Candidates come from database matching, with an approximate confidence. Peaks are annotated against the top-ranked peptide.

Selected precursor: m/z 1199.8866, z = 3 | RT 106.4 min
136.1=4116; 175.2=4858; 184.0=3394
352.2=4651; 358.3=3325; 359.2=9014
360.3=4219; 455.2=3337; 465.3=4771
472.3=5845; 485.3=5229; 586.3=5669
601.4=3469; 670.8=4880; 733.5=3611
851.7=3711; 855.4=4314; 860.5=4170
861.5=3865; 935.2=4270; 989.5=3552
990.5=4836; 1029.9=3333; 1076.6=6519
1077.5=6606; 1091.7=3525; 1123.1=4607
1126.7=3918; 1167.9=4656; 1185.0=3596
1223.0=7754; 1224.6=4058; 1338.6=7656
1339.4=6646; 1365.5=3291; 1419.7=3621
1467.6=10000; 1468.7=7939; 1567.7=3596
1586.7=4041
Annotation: y1 +R = 175.2, y3 +AI = 359.2, y4 +I = 472.3, y5 +E = 601.4, y7 +QM = 860.5, y8 +E = 989.5, y9 +S = 1076.6, y11 +DF = 1338.6, y12 +E = 1467.6, y28(2+) = 1567.7, b3 +THL = 352.2, b4 +L = 465.3, b8 = 855.4, b13(2+) = 670.8, y11 13C = 1339.4, y12 13C = 1468.7
Top candidate: THLLTSDSQGGNQMLDEGFVEDFSEQMEIAIR - 90%
PTMs: none; Theoretical neutral mass: 3596.6399 Da; Source protein: Midasin (MDN1, Q9NU22); Organism: Homo sapiens; Neutral mass: 3596.638 Da

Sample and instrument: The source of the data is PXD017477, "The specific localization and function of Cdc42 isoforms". In terms of species, the sample is from Homo sapiens. The study asks whether the two splice isoforms of CDC42, the ubiquitous (CDC42u) and the brain isoform (CDC42b), bind different partners. GFP-tagged constitutively active forms of each isoform, and a GFP-only control, were expressed in HEK cells and pulled down with GFP-Trap beads. Co-precipitated proteins were identified by LC-MS/MS with 4 replicates per condition. Sample details: strain: HEK; material: cell lysate; extract: GFP-Trap immunoprecipitation, on-bead trypsin/LysC digest; time: 2 days after transfection. Enzymatic digestion was performed using trypsin. Acquisition: HCD on Orbitrap Fusion. The fragment scans are low resolution (about ±0.5 m/z).